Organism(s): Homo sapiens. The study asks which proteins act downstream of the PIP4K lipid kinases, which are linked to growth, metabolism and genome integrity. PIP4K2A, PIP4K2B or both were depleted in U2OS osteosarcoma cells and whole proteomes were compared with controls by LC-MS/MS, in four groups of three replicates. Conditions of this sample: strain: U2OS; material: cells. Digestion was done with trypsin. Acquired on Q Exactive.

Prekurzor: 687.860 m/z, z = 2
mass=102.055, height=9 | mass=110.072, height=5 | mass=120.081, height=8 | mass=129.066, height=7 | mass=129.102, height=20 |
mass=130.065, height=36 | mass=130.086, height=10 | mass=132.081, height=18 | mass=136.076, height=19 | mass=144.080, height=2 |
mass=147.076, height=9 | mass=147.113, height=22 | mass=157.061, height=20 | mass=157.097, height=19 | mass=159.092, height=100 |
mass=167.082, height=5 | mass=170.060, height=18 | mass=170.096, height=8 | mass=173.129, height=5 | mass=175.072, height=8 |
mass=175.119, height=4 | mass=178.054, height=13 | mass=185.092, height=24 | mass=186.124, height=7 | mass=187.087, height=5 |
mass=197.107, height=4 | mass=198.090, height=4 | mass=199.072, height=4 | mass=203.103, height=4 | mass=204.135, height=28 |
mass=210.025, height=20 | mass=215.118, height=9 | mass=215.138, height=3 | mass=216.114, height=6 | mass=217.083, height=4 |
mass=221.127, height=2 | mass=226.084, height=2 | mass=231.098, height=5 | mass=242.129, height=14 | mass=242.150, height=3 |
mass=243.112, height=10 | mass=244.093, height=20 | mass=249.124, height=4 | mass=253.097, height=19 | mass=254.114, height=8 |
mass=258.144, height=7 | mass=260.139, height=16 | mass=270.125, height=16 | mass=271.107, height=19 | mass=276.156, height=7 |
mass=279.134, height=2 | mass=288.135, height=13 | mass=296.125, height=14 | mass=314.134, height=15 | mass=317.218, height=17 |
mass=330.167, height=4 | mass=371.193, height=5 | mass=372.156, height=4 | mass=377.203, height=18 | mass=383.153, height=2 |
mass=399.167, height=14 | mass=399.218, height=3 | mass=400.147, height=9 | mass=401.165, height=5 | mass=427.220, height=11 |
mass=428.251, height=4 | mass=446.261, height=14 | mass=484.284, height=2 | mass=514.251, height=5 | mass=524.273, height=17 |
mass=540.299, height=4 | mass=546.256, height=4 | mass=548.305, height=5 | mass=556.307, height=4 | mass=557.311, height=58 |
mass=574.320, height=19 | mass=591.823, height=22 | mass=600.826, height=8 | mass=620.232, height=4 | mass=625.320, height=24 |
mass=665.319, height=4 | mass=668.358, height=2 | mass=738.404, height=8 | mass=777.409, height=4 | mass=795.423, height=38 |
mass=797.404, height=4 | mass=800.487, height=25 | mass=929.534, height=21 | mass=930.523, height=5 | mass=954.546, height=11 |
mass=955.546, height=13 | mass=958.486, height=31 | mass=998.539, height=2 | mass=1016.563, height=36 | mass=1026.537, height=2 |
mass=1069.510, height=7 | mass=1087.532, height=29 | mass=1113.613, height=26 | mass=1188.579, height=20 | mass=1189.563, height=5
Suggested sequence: SSSPSEILQELGK
Conf.: 99%
PTMs: none
Calculated monoisotopic mass: 1373.7038 Da
Intensity explained: 37%
Bonds covered: 10 of 12
Measured neutral mass: 1373.705 Da
Peptide ends: one end was not made by the enzyme
Order not fixed by the main ion series: none
Peaks accounted for:
- y1, 147.113
- y2, 204.135
- y3, 317.218
- y4, 446.261
- y5, 574.320
- y7, 800.487
- y8, 929.534
- y9, 1016.563
- y10, 1113.613
- y10++, 557.311
- y11++, 600.826
- b2, 175.072
- y1-H2O, 129.102
- y1-NH3, 130.086
- y2-H2O, 186.124
- y4-H2O, 428.251
- y5-H2O, 556.307
- y10-H2O++, 548.305
- y11-H2O++, 591.823
- b2-H2O, 157.061
- b3-H2O, 244.093
- a2, 147.076
- internal-PSE-H2O, 296.125
- internal-PSE, 314.134
- internal-SEI, 330.167
- internal-LQE, 371.193
- internal-SPSE, 401.165
- internal-PSEI, 427.220
- internal-PSEILQ, 668.358
- imm E, 102.055